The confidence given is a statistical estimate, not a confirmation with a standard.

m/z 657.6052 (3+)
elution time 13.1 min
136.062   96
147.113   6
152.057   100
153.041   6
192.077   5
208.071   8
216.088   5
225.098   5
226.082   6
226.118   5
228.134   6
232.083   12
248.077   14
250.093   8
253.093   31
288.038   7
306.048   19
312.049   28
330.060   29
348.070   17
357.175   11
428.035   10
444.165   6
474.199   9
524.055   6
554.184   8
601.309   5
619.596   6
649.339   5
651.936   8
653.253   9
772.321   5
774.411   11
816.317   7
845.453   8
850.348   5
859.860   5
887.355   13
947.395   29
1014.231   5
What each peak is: y1 (147.11), y7 (850.35), y8 (947.40), y8++ (474.20), y15++ (859.86), b2 (253.09), b5 (554.18), b6 (653.25), b7 (816.32), b8 (887.36), a2 (225.10)
Match: DHDDAVYAHPDEDETNK (confident)
Modifications: none; Theoretical neutral mass: 1969.7926 Da; Error: +0.6 ppm; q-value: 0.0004; Neutral mass: 1969.794 Da

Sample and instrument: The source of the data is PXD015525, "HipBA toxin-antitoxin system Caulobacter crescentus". This one is from Caulobacter vibrioides NA1000. Sample conditions: strain: NA1000; material: cells; genotype: wild type; time: exponential phase; medium: PYE; extract: SCX fraction, IMAC phosphopeptide enrichment. Protease: trypsin. MS instrument: Q Exactive | fragmentation: HCD.